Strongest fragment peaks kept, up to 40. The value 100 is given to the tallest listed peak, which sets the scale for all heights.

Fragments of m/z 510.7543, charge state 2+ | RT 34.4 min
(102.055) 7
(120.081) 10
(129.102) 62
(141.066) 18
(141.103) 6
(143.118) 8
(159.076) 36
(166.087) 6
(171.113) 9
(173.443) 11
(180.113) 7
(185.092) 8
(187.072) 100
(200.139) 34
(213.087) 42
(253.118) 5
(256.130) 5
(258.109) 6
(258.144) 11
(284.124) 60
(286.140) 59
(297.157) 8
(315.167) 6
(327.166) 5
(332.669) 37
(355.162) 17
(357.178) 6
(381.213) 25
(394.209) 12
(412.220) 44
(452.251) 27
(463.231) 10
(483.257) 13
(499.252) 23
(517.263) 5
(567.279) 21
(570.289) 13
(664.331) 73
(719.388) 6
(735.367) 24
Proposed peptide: GEVAPDAKSF
Confidence: fairly high, 95%
Bonds covered: 8 of 9
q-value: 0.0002
Protein: Galectin-1 (LGALS1, P09382)
Location: 22-31
Protein's organism: Homo sapiens
Stretches of unproven order: G1-E2
Fragment ions: 102.055 immonium E, 120.081 immonium F, 143.118 int. VA-CO, 159.076 a2, 166.087 y1, 171.113 int. VA, 185.092 int. PD-CO, 187.072 b2, 200.139 int. AK, 213.087 int. PD, 253.118 y2, 258.144 a3, 284.124 int. APD, 286.140 b3, 315.167 int. DAK, 332.669 y6 2+, 355.162 int. APDA, 357.178 b4, 381.213 y3, 412.220 int. PDAK, 452.251 y4, 499.252 int. PDAKS, 567.279 y5, 664.331 y6, 735.367 y7

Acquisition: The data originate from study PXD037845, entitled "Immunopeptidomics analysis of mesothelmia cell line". Sample species: Homo sapiens. Digestion enzyme: none used. Analysis was carried out on Orbitrap Fusion.